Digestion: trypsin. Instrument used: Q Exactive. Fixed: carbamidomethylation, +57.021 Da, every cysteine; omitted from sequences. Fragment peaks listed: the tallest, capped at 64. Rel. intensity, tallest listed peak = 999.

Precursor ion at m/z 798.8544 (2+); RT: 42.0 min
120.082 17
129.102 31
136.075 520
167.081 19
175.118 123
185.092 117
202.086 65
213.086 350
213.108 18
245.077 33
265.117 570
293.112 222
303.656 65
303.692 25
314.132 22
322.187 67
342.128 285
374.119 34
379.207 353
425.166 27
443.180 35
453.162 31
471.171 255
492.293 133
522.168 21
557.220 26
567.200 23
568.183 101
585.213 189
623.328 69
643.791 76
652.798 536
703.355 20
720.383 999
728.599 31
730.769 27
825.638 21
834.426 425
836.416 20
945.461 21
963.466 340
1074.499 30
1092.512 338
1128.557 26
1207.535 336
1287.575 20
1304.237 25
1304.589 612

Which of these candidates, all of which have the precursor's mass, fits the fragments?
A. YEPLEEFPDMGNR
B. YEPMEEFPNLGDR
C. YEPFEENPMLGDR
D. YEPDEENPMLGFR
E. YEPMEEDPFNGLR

The peptide is YEPDEENPMLGFR (D).

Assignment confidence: almost certain
Annotation:
120.082,immonium F
136.075,immonium Y
175.118,y1
185.092,internal-PD-CO
213.086,internal-PD
245.077,internal-DE
265.117,a2
293.112,b2
322.187,y2
342.128,internal-EPD
374.119,internal-DEE
379.207,y3
471.171,internal-EPDE
492.293,y4
585.213,internal-PDEEN
623.328,y5
643.791,y11-H2O(2+)
652.798,y11(2+)
703.355,y6-NH3
720.383,y6
834.426,y7
945.461,y8-H2O
963.466,y8
1074.499,y9-H2O
1092.512,y9
1207.535,y10
1304.589,y11